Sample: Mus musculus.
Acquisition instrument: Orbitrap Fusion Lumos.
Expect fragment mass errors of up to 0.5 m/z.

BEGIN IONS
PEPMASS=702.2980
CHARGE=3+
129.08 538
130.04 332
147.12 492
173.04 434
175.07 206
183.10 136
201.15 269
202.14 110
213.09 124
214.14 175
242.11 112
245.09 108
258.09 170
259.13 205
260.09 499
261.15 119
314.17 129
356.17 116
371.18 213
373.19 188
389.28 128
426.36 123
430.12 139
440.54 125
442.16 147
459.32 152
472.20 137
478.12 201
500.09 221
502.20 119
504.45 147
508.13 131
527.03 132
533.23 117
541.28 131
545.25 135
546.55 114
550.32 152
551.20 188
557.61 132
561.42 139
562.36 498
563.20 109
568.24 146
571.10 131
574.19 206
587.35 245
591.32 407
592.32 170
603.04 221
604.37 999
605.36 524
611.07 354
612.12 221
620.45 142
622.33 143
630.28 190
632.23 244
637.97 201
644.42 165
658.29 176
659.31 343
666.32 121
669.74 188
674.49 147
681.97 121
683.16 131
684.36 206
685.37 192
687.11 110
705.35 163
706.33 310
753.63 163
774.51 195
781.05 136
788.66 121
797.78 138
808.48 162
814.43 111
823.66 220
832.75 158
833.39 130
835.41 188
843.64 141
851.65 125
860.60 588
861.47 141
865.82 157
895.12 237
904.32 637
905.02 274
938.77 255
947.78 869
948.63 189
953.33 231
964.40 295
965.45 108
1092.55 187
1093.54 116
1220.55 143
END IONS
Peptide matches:
  LSSGS[Phospho]EEDKKEEDSDEIK (confidence 0.65)
  LSS[Phospho]GSEEDKKEEDSDEIK (confidence 0.30)
From protein: Cysteine and histidine-rich domain-containing protein 1 (Chordc1, Q9D1P4); Location: 135-152; Taxon: Mus musculus; Observed mass: 2103.872 Da
Fragment matches (best match): [(129.08, "y1-H2O"), (147.12, "y1"), (173.04, "a2"), (183.10, "b2-H2O"), (201.15, "b2"), (260.09, "y2 or a3"), (371.18, "y3-H2O"), (389.28, "y3"), (562.36, "b10-H2O++"), (591.32, "y5"), (592.32, "y5 iso1"), (611.07, "y10++"), (669.74, "parent-H3PO4+++"), (706.33, "y6"), (835.41, "y7"), (860.60, "y15-H3PO4++"), (964.40, "y8"), (965.45, "y8 iso1"), (1092.55, "y9"), (1093.54, "y9 iso1"), (1220.55, "y10")]